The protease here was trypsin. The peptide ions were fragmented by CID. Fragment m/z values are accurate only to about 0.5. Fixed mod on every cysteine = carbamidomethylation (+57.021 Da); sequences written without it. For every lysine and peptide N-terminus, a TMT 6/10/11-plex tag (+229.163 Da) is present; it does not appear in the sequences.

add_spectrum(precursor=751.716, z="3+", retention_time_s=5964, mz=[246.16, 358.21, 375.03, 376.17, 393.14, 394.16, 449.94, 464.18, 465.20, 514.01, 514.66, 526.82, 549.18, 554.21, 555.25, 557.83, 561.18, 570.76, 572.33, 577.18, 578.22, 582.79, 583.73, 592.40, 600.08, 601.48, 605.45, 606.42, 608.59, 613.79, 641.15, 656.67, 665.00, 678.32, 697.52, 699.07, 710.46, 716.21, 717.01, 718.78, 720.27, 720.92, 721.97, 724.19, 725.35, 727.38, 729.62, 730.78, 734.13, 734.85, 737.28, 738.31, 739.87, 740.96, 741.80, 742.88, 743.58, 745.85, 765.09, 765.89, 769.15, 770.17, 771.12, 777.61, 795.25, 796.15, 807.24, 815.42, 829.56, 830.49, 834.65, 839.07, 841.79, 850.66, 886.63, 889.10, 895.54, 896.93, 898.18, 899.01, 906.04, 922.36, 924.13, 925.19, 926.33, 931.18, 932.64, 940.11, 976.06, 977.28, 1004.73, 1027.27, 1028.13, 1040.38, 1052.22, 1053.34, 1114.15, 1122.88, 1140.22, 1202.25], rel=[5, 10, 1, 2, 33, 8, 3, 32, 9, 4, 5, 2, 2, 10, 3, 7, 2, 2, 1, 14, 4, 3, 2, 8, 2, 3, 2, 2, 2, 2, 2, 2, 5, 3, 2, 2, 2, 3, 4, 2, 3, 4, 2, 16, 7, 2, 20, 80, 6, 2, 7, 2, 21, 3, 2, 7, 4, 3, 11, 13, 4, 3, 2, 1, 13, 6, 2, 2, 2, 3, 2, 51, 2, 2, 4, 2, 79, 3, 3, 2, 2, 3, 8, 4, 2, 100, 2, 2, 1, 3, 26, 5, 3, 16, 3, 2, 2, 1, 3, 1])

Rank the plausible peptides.
QPVSQEESSQEAFIAFAR
Probability: 99%

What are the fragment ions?
y2 = 246.16, b1 = 358.21, y3 = 393.14, y3 isotope = 394.16, y4 = 464.18, y4 isotope = 465.20, y9++ = 526.82, b3 = 554.21, b3 isotope = 555.25, y5 = 577.18, y5 isotope = 578.22, b9-H2O++ = 592.40, b4 = 641.15, y12++ = 678.32, y6 = 724.19, y6 isotope = 725.35, b11++ = 729.62, y13++ = 742.88, b12++ = 765.09, y7 = 795.25, y7 isotope = 796.15, b13++ = 839.07, b14++ = 895.54, b15++ = 931.18, b16++ = 1004.73, b7 = 1027.27, b7 isotope = 1028.13, b17++ = 1040.38

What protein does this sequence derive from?
Elongation factor-like GTPase 1 (Efl1, Q8C0D5), residues 493 to 510.

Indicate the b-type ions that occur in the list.
b1, b3, b4, b7, b11, b12, b13, b14, b15, b16 and b17.

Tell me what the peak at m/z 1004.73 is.
The ion b16++ accounts for m/z 1004.73: the first 16 residues (QPVSQEESSQEAFIAF), charge 2+.

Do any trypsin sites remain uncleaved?
It has none.